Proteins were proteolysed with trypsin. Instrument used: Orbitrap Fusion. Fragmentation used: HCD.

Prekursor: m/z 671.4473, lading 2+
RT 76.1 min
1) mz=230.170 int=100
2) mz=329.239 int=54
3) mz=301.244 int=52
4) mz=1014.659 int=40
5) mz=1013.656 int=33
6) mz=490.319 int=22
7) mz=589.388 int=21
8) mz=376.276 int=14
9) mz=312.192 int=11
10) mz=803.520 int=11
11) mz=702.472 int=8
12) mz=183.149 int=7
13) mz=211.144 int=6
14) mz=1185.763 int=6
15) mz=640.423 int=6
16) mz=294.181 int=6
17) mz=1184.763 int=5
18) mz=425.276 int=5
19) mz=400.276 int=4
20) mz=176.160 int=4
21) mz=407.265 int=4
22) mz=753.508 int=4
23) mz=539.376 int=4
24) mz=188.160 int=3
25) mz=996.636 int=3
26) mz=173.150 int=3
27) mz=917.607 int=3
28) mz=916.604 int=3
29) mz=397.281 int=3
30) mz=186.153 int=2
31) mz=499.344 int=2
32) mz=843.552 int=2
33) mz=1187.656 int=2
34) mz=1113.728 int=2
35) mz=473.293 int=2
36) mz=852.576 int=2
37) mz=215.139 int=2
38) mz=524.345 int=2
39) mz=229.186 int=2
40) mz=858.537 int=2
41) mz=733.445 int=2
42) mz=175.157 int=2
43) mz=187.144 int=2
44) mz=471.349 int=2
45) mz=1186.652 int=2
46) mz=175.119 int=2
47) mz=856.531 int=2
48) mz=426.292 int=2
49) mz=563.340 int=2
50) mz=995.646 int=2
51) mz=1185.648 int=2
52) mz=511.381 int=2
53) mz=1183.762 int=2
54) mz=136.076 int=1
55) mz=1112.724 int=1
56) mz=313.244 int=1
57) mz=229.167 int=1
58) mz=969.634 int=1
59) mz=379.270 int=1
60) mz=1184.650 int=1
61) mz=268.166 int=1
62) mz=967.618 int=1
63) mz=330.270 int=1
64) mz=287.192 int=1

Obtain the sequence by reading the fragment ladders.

With m/z 671.4473 and charge 2+, the precursor has a neutral mass of 1340.880 Da.

y series, read from the C-terminus, starting from water plus a proton (19.018):
y1 376.276: +357.258 = K(+229.16)
y2 490.319: +114.043 = N
y3 589.388: +99.069 = V
y4 702.472: +113.084 = L/I
y5 803.520: +101.048 = T
y6 916.604: +113.084 = L/I
y7 1013.656: +97.052 = P
From the final y ion to the full peptide (MH+): 328.23 = V with the terminal +229.16

The b series goes from the N-terminus, and its starting value is a proton (1.007):
b1 329.239: +328.232 = V with the terminal +229.16
b2 426.292: +97.053 = P
b3 539.376: +113.084 = L/I
b4 640.423: +101.047 = T
b5 753.508: +113.085 = L/I
b6 852.576: +99.068 = V
What is left from the last b ion to MH+ less water: 471.30 = a gap consistent with K(+229.16) + N

matched_peptide = [TMT6plex]-VPLTIVNK[TMT6plex]; calculated_mass = 1340.880 Da. Caveat: nothing in these steps tells L from I.

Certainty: 99%
Assigned peaks:
376.276 → y1
490.319 → y2
589.388 → y3
702.472 → y4
803.520 → y5
916.604 → y6
1013.656 → y7
329.239 → b1
426.292 → b2
539.376 → b3
640.423 → b4
753.508 → b5
852.576 → b6
473.293 → y2-NH3
995.646 → y7-H2O
996.636 → y7-NH3
301.244 → a1
511.381 → a3
183.149 → internal-PL-CO
187.144 → internal-LT-CO
211.144 → internal-PL
215.139 → internal-LT
294.181 → internal-PLT-H2O
312.192 → internal-PLT
425.276 → internal-PLTI
524.345 → internal-PLTIV
230.170 → cleaved tag
917.607 → y6 M+1
1014.659 → y7 M+1